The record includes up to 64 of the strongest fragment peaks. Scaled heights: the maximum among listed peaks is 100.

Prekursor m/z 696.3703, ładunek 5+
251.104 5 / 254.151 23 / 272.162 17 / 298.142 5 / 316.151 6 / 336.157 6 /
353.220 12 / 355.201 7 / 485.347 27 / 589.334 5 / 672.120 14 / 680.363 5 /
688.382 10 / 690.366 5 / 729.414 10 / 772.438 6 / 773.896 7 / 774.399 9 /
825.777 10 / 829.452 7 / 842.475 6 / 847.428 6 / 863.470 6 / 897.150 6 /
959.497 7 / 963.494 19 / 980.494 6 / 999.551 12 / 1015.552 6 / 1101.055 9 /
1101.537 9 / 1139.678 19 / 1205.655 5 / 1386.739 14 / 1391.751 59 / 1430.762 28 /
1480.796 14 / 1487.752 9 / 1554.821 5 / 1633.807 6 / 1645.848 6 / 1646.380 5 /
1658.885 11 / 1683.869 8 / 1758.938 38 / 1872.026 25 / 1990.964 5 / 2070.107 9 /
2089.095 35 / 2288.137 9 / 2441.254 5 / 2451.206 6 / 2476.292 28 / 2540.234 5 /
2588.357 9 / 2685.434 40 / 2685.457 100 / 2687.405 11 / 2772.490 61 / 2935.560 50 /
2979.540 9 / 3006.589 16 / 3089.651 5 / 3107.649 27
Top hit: GITVTAYSPLGSPDRPWAKPEDPSLLEDPKIK
Match probability: 90%
Formula: C158H249N39O49
Calculated mass: 3476.8191 Da
Explained intensity: 44%
Bond coverage: 12 of 31
Neutral mass: 3476.815 Da
Stretches of unproven order: G1-T3, G11-K19, P20-D22, P23-L26, E27-D28, P29-K32
Fragment ions: b3-H2O (254.15), b3 (272.16), internal TAY (336.16), b4-H2O (353.22), internal KPE (355.20), y4 (485.35), b7-H2O (688.38), y6 (729.41), y22^3+ (825.78), y23^3+ (863.47), b19^2+ (999.55), y10 (1139.68), y25^2+ (1386.74), b27-H2O^2+ (1430.76), y13 (1480.80), y30-NH3^2+ (1645.85), y23 (2588.36), y24 (2685.43), y25 (2772.49), y26 (2935.56), y27 (3006.59), y28-H2O (3089.65), y28 (3107.65)

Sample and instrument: The material is from Homo sapiens. Protein digestion was performed with trypsin. Analysis was carried out on Orbitrap Exploris 480. Processing: isotope clusters collapsed and converted to charge 1; other peaks left as measured.